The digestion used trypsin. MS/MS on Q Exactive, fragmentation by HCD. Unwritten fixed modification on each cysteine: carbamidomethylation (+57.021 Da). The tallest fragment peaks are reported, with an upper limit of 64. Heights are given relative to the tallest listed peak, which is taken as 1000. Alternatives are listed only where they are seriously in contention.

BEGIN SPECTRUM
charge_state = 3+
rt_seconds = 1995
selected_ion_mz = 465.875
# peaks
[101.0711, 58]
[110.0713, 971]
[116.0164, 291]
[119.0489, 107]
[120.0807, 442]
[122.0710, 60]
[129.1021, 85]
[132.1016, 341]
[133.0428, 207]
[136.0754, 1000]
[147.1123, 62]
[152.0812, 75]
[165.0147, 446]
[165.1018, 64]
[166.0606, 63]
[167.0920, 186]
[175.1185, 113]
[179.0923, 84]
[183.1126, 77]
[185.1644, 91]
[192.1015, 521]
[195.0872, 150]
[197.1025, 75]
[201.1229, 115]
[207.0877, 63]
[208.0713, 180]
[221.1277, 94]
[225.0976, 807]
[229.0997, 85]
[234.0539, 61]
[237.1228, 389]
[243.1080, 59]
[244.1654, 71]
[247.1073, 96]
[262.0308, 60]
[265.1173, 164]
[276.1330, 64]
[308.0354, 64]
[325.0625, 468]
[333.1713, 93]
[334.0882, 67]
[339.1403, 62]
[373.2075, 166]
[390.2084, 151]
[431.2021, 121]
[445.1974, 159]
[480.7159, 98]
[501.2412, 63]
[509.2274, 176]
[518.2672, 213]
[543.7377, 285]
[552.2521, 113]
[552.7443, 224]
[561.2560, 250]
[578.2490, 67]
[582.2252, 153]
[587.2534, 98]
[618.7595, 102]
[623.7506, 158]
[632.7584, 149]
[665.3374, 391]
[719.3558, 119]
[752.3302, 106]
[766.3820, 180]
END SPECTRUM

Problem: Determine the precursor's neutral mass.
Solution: 1394.603 Da, from (m/z − 1.00728) × 3.

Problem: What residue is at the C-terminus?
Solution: That is leucine or isoleucine (L/I).

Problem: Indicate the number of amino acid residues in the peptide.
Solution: The peptide has 13 residues.

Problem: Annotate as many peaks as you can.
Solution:
mz,ion
132.1016,y1 +L
225.0976,b2 +SH
339.1403,b3 +N
582.2252,b5 +QD
752.3302,b7 +LG
445.1974,b8++ +H
480.7159,b9++ +A
509.2274,b10++ +G
552.7443,b11++ +S
632.7584,b12++ +C
207.0877,b2-H2O
543.7377,b11-H2O++
623.7506,b12-H2O++
197.1025,a2
101.0711,imm. Q
110.0713,imm. H
133.0428,imm. C(cam)

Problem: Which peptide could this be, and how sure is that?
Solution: SHNQDLGHAGSCL
Probability: 0.99
Could also be: none close